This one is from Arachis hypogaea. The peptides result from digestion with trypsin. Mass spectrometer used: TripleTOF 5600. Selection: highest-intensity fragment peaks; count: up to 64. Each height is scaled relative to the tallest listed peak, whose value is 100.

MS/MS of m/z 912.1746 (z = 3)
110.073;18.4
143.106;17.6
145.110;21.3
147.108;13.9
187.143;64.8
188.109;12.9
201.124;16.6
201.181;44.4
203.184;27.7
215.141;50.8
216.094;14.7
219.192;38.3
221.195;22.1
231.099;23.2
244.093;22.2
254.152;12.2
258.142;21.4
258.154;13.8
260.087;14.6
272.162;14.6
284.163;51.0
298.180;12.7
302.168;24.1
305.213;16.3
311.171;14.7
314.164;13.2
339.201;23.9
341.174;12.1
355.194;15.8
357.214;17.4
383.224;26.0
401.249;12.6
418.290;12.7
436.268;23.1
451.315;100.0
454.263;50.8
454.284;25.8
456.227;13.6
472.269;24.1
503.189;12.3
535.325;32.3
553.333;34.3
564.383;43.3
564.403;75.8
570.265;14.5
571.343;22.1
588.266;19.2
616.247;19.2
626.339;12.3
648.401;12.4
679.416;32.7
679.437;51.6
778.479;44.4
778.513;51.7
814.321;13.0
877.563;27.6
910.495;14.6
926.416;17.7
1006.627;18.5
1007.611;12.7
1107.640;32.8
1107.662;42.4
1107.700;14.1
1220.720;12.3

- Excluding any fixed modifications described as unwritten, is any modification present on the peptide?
  Yes, this peptide carries an iTRAQ 8-plex tag on K23.

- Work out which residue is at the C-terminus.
  K, lysine.

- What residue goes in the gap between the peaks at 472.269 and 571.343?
  They sit 99.074 apart, and that matches valine (V) (residue mass 99.068).

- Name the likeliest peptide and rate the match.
  TLSVAVINESGDINTITEVVDLK(itraq8) - 99%

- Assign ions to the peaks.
  a_2 187.143 | int(LS) 201.124 | b_2 215.141 | int(TE) 231.099 | int(NE) 244.093 | int(SGD) 260.087 | b_3-H2O 284.163 | b_3 302.168 | cleaved tag 305.213 | int(SVAV) 357.214 | b_4-H2O 383.224 | y_1 451.315 | b_5-H2O 454.263 | b_5 472.269 | b_6-H2O 553.333 | y_2 564.403 | b_6 571.343 | y_3 679.437 | y_4 778.513 | y_5 877.563 | b_9-NH3 910.495 | y_6 1006.627 | y_7 1107.662 | y_8 1220.720

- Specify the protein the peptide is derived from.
  Legume lectin domain-containing protein (Ahy_A09g041435, A0A445BCS5), residues 484 to 506.

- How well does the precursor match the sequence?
  We calculate m/z 912.1724, so the error is +2.4 ppm.

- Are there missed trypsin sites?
  None.